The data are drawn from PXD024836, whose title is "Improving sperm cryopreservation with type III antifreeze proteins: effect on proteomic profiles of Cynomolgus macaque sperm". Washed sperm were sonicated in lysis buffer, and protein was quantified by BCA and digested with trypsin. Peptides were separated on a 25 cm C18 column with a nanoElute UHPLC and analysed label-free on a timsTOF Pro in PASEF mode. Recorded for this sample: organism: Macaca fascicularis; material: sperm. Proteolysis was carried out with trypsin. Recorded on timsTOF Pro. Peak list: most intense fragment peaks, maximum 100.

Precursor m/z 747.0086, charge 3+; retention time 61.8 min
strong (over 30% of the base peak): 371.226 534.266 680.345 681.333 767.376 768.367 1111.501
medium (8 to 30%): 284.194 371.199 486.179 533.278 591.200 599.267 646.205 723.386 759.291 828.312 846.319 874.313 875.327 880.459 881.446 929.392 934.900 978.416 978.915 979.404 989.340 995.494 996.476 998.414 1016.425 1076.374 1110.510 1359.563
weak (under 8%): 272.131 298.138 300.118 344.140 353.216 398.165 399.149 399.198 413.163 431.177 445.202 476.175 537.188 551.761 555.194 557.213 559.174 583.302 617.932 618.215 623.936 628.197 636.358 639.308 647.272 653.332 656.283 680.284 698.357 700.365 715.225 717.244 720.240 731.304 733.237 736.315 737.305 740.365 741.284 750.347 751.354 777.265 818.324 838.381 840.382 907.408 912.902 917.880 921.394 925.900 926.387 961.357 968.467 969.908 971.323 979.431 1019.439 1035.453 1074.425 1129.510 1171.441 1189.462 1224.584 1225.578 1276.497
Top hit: unidentified
Observed mass: 2238.004 Da